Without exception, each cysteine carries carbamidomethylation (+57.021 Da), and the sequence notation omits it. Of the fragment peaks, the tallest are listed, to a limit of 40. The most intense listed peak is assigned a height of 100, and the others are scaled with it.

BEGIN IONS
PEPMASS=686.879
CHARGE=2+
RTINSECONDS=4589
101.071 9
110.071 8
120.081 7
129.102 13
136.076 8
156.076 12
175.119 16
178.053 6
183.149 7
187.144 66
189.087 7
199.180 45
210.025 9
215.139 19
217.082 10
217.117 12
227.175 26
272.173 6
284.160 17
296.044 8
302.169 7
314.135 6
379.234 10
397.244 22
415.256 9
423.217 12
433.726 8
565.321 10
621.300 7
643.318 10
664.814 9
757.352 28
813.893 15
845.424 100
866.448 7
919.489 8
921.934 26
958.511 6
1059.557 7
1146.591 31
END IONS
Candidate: IISTLPSNQFPR
Confidence: 99%
Other candidates: -
Modifications: none
Formula: C62H101N17O18
Explained intensity: 63%
Backbone bonds with an ion: 6 of 11
Species: Nematostella vectensis
Specificity: one end was not made by the enzyme
Fragment annotation: Q immonium 101.071, F immonium 120.081, y1 175.119, TL-CO internal 187.144, ST internal 189.087, a2 199.180, TL internal 215.139, b2 227.175, y2 272.173, IST-H2O internal 284.160, IST internal 302.169, b4-H2O 397.244, b4 415.256, y7²⁺ 423.217, y7 845.424, y8 958.511, y9 1059.557, y10 1146.591

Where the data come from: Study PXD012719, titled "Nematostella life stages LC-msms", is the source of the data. The material is from Nematostella vectensis. Digestion of the proteins employed trypsin. The measurements used Q Exactive as the mass spectrometer and HCD for fragmentation.